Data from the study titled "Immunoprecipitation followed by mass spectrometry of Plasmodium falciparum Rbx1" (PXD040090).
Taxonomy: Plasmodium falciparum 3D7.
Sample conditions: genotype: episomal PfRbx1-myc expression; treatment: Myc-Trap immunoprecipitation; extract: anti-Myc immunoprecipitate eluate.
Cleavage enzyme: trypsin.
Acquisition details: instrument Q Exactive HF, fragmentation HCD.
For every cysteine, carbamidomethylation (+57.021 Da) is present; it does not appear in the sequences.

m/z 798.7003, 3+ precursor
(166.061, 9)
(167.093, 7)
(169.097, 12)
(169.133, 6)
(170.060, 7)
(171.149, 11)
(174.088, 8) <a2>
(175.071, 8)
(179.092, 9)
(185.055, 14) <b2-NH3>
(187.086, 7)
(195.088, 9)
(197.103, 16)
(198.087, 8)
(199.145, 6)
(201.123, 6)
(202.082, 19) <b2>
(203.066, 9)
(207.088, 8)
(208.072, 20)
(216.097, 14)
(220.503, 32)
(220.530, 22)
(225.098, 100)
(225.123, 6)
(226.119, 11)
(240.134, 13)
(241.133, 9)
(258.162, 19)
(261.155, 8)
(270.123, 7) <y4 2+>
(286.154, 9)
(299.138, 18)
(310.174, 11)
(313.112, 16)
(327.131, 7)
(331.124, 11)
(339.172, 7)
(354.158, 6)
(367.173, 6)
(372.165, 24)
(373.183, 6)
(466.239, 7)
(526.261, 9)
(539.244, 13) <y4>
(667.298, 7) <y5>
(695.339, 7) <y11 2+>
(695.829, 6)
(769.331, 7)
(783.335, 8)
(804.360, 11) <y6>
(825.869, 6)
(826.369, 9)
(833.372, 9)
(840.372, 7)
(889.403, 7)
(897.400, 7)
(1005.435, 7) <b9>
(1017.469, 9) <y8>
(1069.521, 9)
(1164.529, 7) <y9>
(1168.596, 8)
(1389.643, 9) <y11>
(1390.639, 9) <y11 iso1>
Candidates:
#1 NSGGSLYYYPQFNVHQYNDK - 90%
Mods: none | Elemental formula: C109H148N28O34 | Monoisotopic mass: 2393.0713 Da | Mass error: +3.3 ppm | Share of listed intensity explained: 17% | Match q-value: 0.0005 | From protein: Protein transport protein Sec24A (PF3D7_1361100, C0H5J6) | Species: Plasmodium falciparum | Measured neutral mass: 2393.079 Da | Residues the ladder does not order: N1-S2, G3-Y9, P10-Q11, N13-V14, Y17-K20